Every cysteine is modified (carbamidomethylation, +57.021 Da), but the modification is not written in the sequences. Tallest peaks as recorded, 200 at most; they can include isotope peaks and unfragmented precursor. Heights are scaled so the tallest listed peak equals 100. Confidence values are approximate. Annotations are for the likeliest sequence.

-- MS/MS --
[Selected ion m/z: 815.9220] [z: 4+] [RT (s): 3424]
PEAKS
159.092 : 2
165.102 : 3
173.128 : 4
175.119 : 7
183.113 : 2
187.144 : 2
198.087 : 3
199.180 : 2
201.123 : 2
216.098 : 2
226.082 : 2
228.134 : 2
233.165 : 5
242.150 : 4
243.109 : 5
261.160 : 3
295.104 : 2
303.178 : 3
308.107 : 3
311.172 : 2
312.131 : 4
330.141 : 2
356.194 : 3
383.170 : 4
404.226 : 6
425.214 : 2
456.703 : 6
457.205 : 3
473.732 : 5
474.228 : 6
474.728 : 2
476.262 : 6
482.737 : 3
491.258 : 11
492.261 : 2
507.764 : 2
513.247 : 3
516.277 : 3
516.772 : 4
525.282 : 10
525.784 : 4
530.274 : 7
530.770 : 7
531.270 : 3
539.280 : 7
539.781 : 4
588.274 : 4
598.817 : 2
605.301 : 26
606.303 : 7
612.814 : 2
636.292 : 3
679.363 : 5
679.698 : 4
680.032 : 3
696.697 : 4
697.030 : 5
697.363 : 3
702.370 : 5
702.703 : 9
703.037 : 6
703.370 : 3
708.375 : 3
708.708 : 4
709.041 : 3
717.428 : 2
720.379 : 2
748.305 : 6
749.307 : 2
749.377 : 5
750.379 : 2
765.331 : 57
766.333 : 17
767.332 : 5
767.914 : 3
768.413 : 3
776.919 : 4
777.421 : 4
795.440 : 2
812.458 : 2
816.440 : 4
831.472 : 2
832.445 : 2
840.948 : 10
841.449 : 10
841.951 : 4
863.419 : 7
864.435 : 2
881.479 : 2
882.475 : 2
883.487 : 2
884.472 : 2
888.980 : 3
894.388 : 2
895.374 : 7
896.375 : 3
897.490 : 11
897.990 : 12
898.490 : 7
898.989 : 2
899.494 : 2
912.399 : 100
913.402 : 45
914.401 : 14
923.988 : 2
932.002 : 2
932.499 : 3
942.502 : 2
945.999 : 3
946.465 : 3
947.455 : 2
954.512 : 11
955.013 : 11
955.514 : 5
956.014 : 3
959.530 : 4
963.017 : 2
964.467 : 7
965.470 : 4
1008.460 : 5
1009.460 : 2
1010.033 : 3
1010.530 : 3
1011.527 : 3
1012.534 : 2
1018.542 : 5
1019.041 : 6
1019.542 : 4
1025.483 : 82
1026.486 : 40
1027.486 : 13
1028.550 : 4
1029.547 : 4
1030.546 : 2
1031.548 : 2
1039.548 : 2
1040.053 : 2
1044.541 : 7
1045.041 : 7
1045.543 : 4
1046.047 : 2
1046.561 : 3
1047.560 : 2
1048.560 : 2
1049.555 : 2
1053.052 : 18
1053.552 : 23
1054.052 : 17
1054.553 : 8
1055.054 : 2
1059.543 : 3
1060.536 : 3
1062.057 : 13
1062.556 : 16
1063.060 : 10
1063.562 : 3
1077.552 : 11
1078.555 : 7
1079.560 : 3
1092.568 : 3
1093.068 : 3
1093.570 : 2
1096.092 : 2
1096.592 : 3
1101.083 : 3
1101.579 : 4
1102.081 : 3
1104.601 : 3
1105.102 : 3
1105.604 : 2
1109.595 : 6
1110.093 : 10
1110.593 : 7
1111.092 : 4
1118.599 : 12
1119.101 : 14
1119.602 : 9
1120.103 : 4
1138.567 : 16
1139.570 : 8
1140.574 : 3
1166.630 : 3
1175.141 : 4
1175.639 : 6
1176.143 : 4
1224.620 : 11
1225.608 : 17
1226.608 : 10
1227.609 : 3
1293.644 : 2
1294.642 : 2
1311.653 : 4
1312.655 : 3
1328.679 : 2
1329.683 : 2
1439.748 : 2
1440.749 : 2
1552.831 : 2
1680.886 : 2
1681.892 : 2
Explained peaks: {"175.119": "y1", "303.178": "y2", "404.226": "y3", "491.258": "y4", "605.301": "y5", "765.331": "y6", "383.170": "y6++", "912.399": "y7", "456.703": "y7++", "1025.483": "y8", "513.247": "y8++", "1138.567": "y9", "1225.608": "y10", "1092.568": "y18++", "476.262": "b4", "636.292": "b5", "749.377": "b6", "863.419": "b7", "964.467": "b8", "482.737": "b8++", "1077.552": "b9", "539.280": "b9++", "1224.620": "b10", "612.814": "b10++", "1311.653": "b11", "1439.748": "b12", "720.379": "b12++", "1552.831": "b13", "776.919": "b13++", "1680.886": "b14", "840.948": "b14++", "897.490": "b15++", "954.512": "b16++", "1018.542": "b17++", "679.363": "b17+++", "1062.057": "b18++", "708.375": "b18+++", "1118.599": "b19++", "1175.141": "b20++", "1328.679": "b22++", "474.228": "y4-NH3", "588.274": "y5-NH3", "748.305": "y6-NH3", "894.388": "y7-H2O", "895.374": "y7-NH3", "1008.460": "y8-NH3", "946.465": "b8-H2O", "473.732": "b8-H2O++", "1059.543": "b9-H2O", "530.274": "b9-H2O++", "530.770": "b9-NH3++", "1293.644": "b11-H2O", "767.914": "b13-H2O++", "888.980": "b15-NH3++", "945.999": "b16-NH3++", "1010.033": "b17-NH3++", "1053.052": "b18-H2O++", "1109.595": "b19-H2O++", "1110.093": "b19-NH3++", "1166.630": "b20-NH3++", "1049.555": "a9", "173.128": "internal-SI-CO", "183.113": "internal-SI-H2O", "198.087": "internal-NT-H2O", "201.123": "internal-SI", "216.098": "internal-NT", "228.134": "internal-LN", "233.165": "internal-LF-CO", "242.150": "internal-LQ", "243.109": "internal-NQ", "261.160": "internal-LF", "308.107": "internal-FC", "312.131": "internal-NQS-H2O", "330.141": "internal-NQS", "356.194": "internal-QIN", "457.205": "y7++ isotope", "492.261": "y4 isotope", "531.270": "b9-NH3++ isotope", "539.781": "b9++ isotope", "606.303": "y5 isotope", "679.698": "b17+++ isotope", "680.032": "b17+++ 2nd isotope", "708.708": "b18+++ isotope", "709.041": "b18+++ 2nd isotope", "749.307": "y6-NH3 isotope", "750.379": "b6 isotope", "766.333": "y6 isotope", "767.332": "y6 2nd isotope", "768.413": "b13-H2O++ isotope", "777.421": "b13++ isotope", "841.449": "b14++ isotope", "841.951": "b14++ 2nd isotope", "896.375": "y7-NH3 isotope", "897.990": "b15++ isotope", "898.490": "b15++ 2nd isotope", "898.989": "b15++ 3rd isotope", "913.402": "y7 isotope", "914.401": "y7 2nd isotope", "955.013": "b16++ isotope", "955.514": "b16++ 2nd isotope", "956.014": "b16++ 3rd isotope", "965.470": "b8 isotope", "1009.460": "y8-NH3 isotope", "1010.530": "b17-NH3++ isotope", "1019.041": "b17++ isotope", "1019.542": "b17++ 2nd isotope", "1026.486": "y8 isotope", "1027.486": "y8 2nd isotope", "1053.552": "b18-H2O++ isotope", "1054.052": "b18-H2O++ 2nd isotope", "1054.553": "b18-H2O++ 3rd isotope", "1062.556": "b18++ isotope", "1063.060": "b18++ 2nd isotope", "1063.562": "b18++ 3rd isotope", "1078.555": "b9 isotope", "1079.560": "b9 2nd isotope", "1093.068": "y18++ isotope", "1093.570": "y18++ 2nd isotope", "1110.593": "b19-NH3++ isotope", "1111.092": "b19-NH3++ 2nd isotope", "1119.101": "b19++ isotope", "1119.602": "b19++ 2nd isotope", "1120.103": "b19++ 3rd isotope", "1139.570": "y9 isotope", "1140.574": "y9 2nd isotope", "1175.639": "b20++ isotope", "1176.143": "b20++ 2nd isotope", "1226.608": "y10 isotope", "1227.609": "y10 2nd isotope", "1294.642": "b11-H2O isotope", "1312.655": "b11 isotope", "1440.749": "b12 isotope", "1681.892": "b14 isotope"}
Putative peptide: [Gln->pyro-Glu]-QKVHCLNTLFSKLQINQSIIFCNSTQR
Probability: 99%
Modified residues: cyclisation to pyroglutamate on the N-terminus; Precursor error: -0.2 ppm; Cleavages seen: 23 of 26; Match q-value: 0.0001; From protein: ATP-dependent RNA helicase me31b (me31B, P23128); Taxon: Drosophila melanogaster; Precursor neutral mass: 3259.659 Da

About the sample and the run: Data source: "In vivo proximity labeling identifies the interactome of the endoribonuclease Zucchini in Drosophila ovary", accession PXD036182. Organism of origin: Drosophila melanogaster. TurboID proximity labeling in Drosophila ovaries was used to map the proximal proteome of the piRNA biogenesis endoribonuclease Zucchini (Zuc). Biotinylated peptides from ovaries expressing Zuc-TurboID were compared with a control TurboID construct, here a nuclear export signal (NES) TurboID. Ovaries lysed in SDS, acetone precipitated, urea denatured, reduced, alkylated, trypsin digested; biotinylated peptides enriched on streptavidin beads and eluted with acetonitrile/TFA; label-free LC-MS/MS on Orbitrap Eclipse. The sample: material: ovary; genotype: transgenic Zucchini-TurboID; treatment: bait: Zucchini-TurboID; extract: streptavidin-enriched biotinylated peptides. Protease: trypsin. The mass spectrometer used was Orbitrap Eclipse, with HCD as the fragmentation method.